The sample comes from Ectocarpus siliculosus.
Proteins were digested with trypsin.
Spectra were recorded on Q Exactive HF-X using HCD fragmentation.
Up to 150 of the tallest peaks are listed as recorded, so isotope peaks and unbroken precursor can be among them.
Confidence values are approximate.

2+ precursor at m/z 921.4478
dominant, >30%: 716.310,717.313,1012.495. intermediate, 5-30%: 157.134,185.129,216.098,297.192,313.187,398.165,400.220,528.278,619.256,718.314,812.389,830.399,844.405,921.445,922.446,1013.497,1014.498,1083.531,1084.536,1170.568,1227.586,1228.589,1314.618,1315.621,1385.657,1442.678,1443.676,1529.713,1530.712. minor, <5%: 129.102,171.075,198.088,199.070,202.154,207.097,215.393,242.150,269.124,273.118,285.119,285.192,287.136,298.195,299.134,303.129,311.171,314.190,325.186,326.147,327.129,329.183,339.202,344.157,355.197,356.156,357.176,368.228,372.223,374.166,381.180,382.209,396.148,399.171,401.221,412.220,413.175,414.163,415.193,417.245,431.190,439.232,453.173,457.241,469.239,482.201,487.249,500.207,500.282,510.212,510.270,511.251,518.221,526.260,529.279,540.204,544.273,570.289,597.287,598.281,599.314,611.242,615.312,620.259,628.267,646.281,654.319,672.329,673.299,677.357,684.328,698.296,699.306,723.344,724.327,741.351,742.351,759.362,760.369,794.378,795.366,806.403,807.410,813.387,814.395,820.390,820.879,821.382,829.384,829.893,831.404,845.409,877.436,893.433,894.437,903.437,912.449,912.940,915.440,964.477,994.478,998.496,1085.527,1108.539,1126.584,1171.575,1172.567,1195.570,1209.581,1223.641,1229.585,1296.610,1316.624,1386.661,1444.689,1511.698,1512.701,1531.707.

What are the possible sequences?
ALQSGASGSAPAKPPGEEST
Confidence: secure
Other candidates: none in contention

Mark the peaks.
a2 157.134
b2 185.129
internal QS-H2O 198.088
y2 207.097
internal QS 216.098
internal LQ 242.150
internal QSG 273.118
a3 285.192
internal PAK 297.192
internal PAK iso1 298.195
internal SGAS 303.129
internal LQS-H2O 311.171
b3 313.187
b3 iso1 314.190
internal LQS 329.183
internal QSGA 344.157
internal APAK 368.228
a4 372.223
internal PPGE 381.180
b4-H2O 382.209
b4 400.220
b4 iso1 401.221
b5-H2O 439.232
b5 457.241
a6 500.282
b6-H2O 510.270
b6-NH3 511.251
b6 528.278
b6 iso1 529.279
b7-NH3 598.281
b7 615.312
y6 619.256
y6 iso1 620.259
b8-H2O 654.319
b8 672.329
y15-H2O^2 684.328
y7-H2O 698.296
y7-H2O iso1 699.306
y7 716.310
y7 iso1 717.313
y7 iso2 718.314
b9-H2O 741.351
b9-H2O iso1 742.351
b9 759.362
b9 iso1 760.369
b10-H2O 812.389
b10-H2O iso1 813.387
b10-H2O iso2 814.395
y18-H2O^2 820.390
y18-NH3^2 820.879
y18-NH3^2 iso1 821.382
y18^2 829.384
y18^2 iso1 829.893
b10 830.399
b10 iso1 831.404
y8 844.405
y8 iso1 845.409
precursor-H2O^2 912.449
y9 915.440
precursor^2 921.445
y10-H2O 994.478
b12 998.496
y10 1012.495
y10 iso1 1013.497
y10 iso2 1014.498
y11 1083.531
y11 iso1 1084.536
b13 1126.584
y12 1170.568
y12 iso1 1171.575
y13-H2O 1209.581
b14 1223.641
y13 1227.586
y13 iso1 1228.589
y13 iso2 1229.585
y14-H2O 1296.610
y14 1314.618
y14 iso1 1315.621
y14 iso2 1316.624
y15 1385.657
y15 iso1 1386.661
y16 1442.678
y16 iso1 1443.676
y16 iso2 1444.689
y17-H2O 1511.698
y17-H2O iso1 1512.701
y17 1529.713
y17 iso1 1530.712
y17 iso2 1531.707